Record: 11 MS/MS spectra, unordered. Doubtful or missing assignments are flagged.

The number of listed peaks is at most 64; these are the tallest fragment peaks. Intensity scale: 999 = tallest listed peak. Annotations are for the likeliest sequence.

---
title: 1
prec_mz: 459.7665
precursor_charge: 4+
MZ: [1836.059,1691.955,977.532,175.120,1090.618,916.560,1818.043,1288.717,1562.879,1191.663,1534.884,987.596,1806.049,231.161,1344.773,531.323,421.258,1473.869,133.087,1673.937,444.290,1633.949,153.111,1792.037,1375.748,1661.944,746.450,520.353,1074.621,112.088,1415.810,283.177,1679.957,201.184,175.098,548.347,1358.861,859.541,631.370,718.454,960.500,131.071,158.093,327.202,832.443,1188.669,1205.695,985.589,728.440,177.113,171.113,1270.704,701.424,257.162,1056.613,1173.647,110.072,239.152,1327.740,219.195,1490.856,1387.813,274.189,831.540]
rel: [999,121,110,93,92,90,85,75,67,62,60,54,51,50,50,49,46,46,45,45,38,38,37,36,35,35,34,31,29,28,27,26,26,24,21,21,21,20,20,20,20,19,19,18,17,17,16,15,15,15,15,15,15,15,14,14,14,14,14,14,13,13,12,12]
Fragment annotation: 112.088 (imm(R-NH3)), 158.093 (y1-NH3), 175.120 (y1), 231.161 (b1 2+), 257.162 (y2-NH3), 274.189 (y2), 421.258 (y3), 520.353 (a2), 531.323 (b2-NH3), 548.347 (b2), 631.370 (y5-NH3), 718.454 (a4), 728.440 (b4-H2O), 746.450 (b4), 831.540 (a5), 832.443 (y7-NH3), 859.541 (b5), 916.560 (b6), 960.500 (y9-NH3), 977.532 (y9), 987.596 (b7), 1056.613 (b8-H2O), 1074.621 (b8), 1090.618 (y10), 1173.647 (y11-H2O), 1188.669 (b9), 1191.663 (y11), 1270.704 (y12-H2O), 1288.717 (y12), 1327.740 (b10-NH3), 1344.773 (b10), 1375.748 (y13), 1387.813 (a11), 1415.810 (b11), 1534.884 (a12), 1562.879 (b12), 1633.949 (a13), 1661.944 (b13), 1836.059 (precursor)
Hits:
1. [+304.2054]-RSPTLGASNRAFVR - firm, 99%
Precursor mass error: -3.5 ppm; Matched intensity: 75%; Protein: Myeloperoxidase (MPO, P05164); Protein positions: 184-197; Order not shown by the fragments: none

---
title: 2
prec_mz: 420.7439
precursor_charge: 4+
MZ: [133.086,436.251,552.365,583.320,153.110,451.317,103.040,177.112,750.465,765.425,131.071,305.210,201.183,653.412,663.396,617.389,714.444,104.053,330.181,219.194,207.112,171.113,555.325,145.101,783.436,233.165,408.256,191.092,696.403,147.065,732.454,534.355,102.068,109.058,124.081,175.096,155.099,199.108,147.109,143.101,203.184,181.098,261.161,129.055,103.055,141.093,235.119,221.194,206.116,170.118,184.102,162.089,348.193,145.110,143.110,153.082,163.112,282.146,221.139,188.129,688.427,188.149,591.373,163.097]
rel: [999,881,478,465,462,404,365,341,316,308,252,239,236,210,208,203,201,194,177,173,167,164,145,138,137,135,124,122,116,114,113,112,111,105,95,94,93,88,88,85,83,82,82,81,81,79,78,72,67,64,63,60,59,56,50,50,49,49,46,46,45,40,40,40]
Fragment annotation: 104.053 (imm(M)), 305.210 (tag ion), 330.181 (internal-FLS-H2O), 348.193 (internal-FLS), 408.256 (a1), 436.251 (b1), 451.317 (y1), 534.355 (y2-H2O), 552.365 (y2), 555.325 (a2), 583.320 (b2), 653.412 (y3), 696.403 (b3), 732.454 (y4-H2O), 750.465 (y4), 765.425 (b4-H2O), 783.436 (b4)
Hits:
1. [+304.2054]-MFLSFPTTK[+304.2054] - firm, 99%
Precursor mass error: -6.7 ppm; Matched intensity: 41%; Order not shown by the fragments: none

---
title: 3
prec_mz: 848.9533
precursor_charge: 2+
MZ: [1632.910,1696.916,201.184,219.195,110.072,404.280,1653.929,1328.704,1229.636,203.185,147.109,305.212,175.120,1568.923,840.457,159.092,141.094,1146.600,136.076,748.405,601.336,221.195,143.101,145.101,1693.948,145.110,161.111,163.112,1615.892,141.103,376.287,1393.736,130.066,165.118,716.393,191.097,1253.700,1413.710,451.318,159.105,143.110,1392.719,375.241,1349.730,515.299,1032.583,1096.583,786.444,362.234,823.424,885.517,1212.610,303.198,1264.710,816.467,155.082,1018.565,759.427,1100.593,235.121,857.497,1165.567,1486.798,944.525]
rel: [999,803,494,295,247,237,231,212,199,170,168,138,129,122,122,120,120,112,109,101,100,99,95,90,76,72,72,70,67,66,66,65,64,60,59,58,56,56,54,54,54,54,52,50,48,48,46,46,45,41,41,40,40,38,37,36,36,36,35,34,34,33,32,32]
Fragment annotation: 175.120 (y1), 375.241 (y3), 376.287 (a1), 404.280 (b1), 601.336 (y5), 748.405 (y6), 786.444 (b5-CH4SO), 840.457 (precursor-NH3 2+), 885.517 (b6-CH4SO), 1032.583 (b7-CH4SO), 1096.583 (b7), 1146.600 (y10), 1229.636 (y11-CH4SO), 1696.916 (precursor)
Hits:
1. [+304.2054]-VM[+15.9949]GNQVFPEVTR - good, 90%
Precursor mass error: -0.0 ppm; Matched intensity: 28%; Protein: Plakophilin-1 (PKP1, Q13835); Protein positions: 631-642; Order not shown by the fragments: G3-V6, P8-E9, V10-T11

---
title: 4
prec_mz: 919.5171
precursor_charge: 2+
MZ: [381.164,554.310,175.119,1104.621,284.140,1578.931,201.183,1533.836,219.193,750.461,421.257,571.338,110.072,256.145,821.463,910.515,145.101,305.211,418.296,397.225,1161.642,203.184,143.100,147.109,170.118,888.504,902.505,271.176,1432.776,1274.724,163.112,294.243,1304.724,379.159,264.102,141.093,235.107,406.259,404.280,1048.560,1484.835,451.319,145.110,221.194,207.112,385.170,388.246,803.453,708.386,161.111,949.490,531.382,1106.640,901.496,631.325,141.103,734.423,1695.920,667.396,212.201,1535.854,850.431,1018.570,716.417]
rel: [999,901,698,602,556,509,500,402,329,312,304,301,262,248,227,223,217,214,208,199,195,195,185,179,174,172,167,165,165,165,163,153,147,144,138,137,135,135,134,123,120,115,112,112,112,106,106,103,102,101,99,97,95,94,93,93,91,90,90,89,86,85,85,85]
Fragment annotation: 175.119 (y1), 305.211 (tag ion), 406.259 (b1), 421.257 (y3), 708.386 (b4), 803.453 (b5-H2O), 821.463 (b5), 910.515 (precursor-H2O 2+), 1304.724 (y12), 1432.776 (y13)
Hits:
1. [+304.2054]-TQSSLVPALTDFVR - good, 90%
Precursor mass error: -3.0 ppm; Matched intensity: 17%; Protein: Protein CutA (CUTA, O60888); Protein positions: 125-138; Order not shown by the fragments: V6-D11, F12-V13

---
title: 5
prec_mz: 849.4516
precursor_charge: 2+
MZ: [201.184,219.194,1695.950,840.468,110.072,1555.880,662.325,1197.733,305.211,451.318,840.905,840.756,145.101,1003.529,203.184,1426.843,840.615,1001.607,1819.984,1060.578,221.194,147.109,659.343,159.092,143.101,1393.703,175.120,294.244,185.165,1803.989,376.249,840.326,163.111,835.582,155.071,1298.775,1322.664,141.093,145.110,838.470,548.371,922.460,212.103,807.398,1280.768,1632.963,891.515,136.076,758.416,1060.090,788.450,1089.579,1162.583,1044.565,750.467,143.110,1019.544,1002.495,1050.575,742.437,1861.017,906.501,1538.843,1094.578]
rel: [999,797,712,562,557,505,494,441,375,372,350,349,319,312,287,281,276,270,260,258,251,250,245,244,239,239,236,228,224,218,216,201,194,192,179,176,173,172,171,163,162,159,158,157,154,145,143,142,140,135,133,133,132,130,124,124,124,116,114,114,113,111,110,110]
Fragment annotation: 175.120 (y1), 376.249 (b1), 807.398 (y6), 891.515 (b6), 1322.664 (y11)
Hits:
1. [+304.2054]-ASSIIDELFQDR - good, 85%
Precursor mass error: -3.1 ppm; Matched intensity: 6%; Protein: Clusterin (CLU, P10909); Protein positions: 183-194; Order not shown by the fragments: S2-D6, E7-D11

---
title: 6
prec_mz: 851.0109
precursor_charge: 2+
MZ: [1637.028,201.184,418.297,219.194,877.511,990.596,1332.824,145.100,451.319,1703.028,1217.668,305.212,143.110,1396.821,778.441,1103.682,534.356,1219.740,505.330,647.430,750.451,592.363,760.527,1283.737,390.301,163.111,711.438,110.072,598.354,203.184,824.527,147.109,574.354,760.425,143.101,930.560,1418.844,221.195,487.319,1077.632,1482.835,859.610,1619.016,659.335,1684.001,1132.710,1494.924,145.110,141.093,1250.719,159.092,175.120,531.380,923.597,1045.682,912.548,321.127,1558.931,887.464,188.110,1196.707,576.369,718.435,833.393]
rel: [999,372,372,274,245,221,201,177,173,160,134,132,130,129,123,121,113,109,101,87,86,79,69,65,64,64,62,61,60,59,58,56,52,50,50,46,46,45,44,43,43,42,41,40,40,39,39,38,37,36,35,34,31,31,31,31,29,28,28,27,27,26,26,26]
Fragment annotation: 159.092 (imm(W)), 305.212 (tag ion), 390.301 (a1), 418.297 (b1), 451.319 (y1), 487.319 (b2-H2O), 505.330 (b2), 534.356 (y2-CH4SO), 574.354 (b3-H2O), 592.363 (b3), 598.354 (y2), 711.438 (y3), 750.451 (a4), 760.425 (b4-H2O), 760.527 (y4-CH4SO), 778.441 (b4), 824.527 (y4), 877.511 (b5), 923.597 (y5), 990.596 (b6), 1103.682 (b7), 1132.710 (y7-CH4SO), 1196.707 (y7), 1219.740 (y8-CH4SO), 1250.719 (b8), 1283.737 (y8)
Hits:
1. [+304.2054]-LSSWVLLM[+15.9949]K[+304.2054] - firm, 99%
Precursor mass error: -4.9 ppm; Matched intensity: 41%; Protein: Alpha-1-antitrypsin (SERPINA1, P01009); Protein positions: 259-267; Order not shown by the fragments: none

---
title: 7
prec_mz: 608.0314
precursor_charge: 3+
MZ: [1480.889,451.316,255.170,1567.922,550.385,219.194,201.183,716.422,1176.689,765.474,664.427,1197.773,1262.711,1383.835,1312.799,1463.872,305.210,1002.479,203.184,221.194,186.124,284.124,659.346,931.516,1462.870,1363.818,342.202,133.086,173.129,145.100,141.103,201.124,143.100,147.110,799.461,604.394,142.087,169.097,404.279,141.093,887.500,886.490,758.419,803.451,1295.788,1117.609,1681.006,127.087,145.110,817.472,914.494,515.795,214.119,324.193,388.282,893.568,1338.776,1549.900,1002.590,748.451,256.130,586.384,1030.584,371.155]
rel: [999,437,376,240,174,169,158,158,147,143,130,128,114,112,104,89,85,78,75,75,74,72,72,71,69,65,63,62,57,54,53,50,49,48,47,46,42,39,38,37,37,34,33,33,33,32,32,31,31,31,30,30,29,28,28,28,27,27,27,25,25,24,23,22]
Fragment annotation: 141.103 (internal-PA-CO), 142.087 (b1), 169.097 (internal-PA), 173.129 (internal-LS-CO), 186.124 (internal-NV-CO), 201.124 (internal-LS), 214.119 (internal-NV), 255.170 (b2), 256.130 (internal-SPA), 284.124 (internal-PAD), 305.210 (tag ion), 324.193 (b3-H2O), 342.202 (b3), 371.155 (internal-SPAD), 451.316 (y1), 550.385 (y2), 664.427 (y3), 716.422 (internal-PADK[+304.2054]), 748.451 (y4-NH3), 765.474 (y4), 817.472 (internal-PADK[+304.2054]T), 931.516 (internal-PADK[+304.2054]TN), 1197.773 (y5), 1312.799 (y6), 1383.835 (y7), 1462.870 (y8-H2O), 1463.872 (y8-NH3), 1480.889 (y8), 1549.900 (y9-H2O), 1567.922 (y9), 1681.006 (y10)
Hits:
1. [+42.0106]-VLSPADK[+304.2054]TNVK[+304.2054] - firm, 99%
Precursor mass error: -5.3 ppm; Matched intensity: 69%; Protein: Hemoglobin subunit alpha (HBA1, P69905); Protein positions: 2-12; Order not shown by the fragments: none

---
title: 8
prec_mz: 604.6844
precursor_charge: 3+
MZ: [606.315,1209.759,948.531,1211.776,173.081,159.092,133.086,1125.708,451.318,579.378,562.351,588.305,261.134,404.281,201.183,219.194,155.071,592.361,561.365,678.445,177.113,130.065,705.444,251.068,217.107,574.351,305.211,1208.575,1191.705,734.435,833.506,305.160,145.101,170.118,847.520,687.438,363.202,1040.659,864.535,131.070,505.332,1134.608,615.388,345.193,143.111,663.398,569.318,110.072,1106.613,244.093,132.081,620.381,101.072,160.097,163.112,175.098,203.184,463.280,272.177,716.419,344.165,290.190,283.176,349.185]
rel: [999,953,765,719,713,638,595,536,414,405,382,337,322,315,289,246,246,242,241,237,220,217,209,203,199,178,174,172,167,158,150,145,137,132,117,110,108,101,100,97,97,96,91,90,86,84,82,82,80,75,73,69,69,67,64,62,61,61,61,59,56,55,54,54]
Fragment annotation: 101.072 (imm(Q)), 159.092 (imm(W)), 160.097 (imm(W) M+1), 290.190 (y2 2+), 305.211 (tag ion), 404.281 (b1), 451.318 (y1), 505.332 (b2), 561.365 (y2-H2O), 562.351 (y2-NH3), 574.351 (b3-H2O), 579.378 (y2), 592.361 (b3), 678.445 (y3), 687.438 (b4-H2O), 705.444 (b4), 833.506 (b5), 948.531 (b6), 1106.613 (a7), 1134.608 (b7)
Hits:
1. [+304.2054]-VTSIQDWVQK[+304.2054] - firm, 99%
Precursor mass error: -4.9 ppm; Matched intensity: 34%; Protein: Haptoglobin (HP, P00738); Protein positions: 392-401; Order not shown by the fragments: none

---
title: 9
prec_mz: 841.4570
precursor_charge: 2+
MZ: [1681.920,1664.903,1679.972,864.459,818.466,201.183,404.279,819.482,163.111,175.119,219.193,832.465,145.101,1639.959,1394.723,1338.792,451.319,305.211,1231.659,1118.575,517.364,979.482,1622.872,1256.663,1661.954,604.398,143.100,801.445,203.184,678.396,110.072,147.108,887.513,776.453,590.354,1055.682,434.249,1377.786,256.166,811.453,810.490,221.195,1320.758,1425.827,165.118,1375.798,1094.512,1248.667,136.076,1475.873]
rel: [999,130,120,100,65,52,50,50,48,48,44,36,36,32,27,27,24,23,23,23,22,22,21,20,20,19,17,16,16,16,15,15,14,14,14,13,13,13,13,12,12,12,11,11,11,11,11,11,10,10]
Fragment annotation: 136.076 (imm(Y)), 175.119 (y1), 305.211 (tag ion), 434.249 (b1), 590.354 (b2), 678.396 (y5), 801.445 (b4-NH3), 818.466 (b4), 832.465 (precursor-H2O 2+), 864.459 (y7), 979.482 (y8), 1118.575 (b7), 1231.659 (b8), 1248.667 (y10), 1394.723 (b9), 1681.920 (precursor)
Hits:
1. [+304.2054]-ERLDGENIYIR - firm, 98%
Precursor mass error: -6.4 ppm; Matched intensity: 60%; Protein: Protein 4.1 (EPB41, P11171); Protein positions: 652-662; Order not shown by the fragments: G5-E6

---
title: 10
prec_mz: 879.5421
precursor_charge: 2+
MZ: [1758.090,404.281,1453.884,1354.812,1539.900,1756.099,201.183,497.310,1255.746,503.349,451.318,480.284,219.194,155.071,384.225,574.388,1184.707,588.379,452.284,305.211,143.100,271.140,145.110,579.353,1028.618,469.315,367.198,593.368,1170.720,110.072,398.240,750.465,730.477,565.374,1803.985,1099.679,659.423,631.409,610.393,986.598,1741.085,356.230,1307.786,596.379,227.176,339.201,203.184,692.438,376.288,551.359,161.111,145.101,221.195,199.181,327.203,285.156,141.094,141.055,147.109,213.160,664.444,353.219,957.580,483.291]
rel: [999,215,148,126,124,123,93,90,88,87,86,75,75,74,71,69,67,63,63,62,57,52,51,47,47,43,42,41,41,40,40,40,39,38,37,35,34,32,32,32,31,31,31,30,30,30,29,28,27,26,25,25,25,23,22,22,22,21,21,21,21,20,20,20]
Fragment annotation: 110.072 (imm(H)), 285.156 (internal-VAN), 305.211 (tag ion), 327.203 (internal-VAGV), 376.288 (a1), 404.281 (b1), 451.318 (y1), 503.349 (b2), 574.388 (b3), 588.379 (y2), 631.409 (b4), 730.477 (b5), 957.580 (y6), 986.598 (b8), 1028.618 (y7), 1099.679 (b9), 1170.720 (b10), 1184.707 (y9), 1255.746 (y10), 1307.786 (b11), 1354.812 (y11), 1758.090 (precursor)
Hits:
1. [+304.2054]-VVAGVANALAHK[+304.2054] - firm, 99%
Precursor mass error: -4.4 ppm; Matched intensity: 53%; Order not shown by the fragments: N7-A8

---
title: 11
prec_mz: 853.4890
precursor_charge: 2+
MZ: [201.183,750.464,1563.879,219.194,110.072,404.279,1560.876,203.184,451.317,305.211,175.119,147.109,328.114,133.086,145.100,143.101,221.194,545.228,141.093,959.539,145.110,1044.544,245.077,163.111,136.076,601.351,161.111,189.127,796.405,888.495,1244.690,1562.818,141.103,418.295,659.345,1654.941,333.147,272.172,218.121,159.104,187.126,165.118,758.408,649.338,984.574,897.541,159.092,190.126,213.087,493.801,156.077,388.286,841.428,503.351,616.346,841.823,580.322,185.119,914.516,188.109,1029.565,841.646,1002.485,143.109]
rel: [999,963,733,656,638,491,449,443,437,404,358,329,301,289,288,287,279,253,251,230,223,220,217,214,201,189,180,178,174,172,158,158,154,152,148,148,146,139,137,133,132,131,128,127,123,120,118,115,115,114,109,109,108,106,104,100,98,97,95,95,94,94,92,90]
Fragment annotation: no ion series assigned
Hits: none found

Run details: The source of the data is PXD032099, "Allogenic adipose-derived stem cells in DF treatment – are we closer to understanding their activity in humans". This one is from Homo sapiens. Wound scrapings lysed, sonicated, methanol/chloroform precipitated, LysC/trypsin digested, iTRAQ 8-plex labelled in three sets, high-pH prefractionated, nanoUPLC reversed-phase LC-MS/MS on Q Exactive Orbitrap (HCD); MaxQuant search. Digestion enzyme: trypsin. These spectra were measured on Q Exactive. These are deconvoluted peaks, so an ion of higher charge, the precursor included, can appear at its 1+ m/z.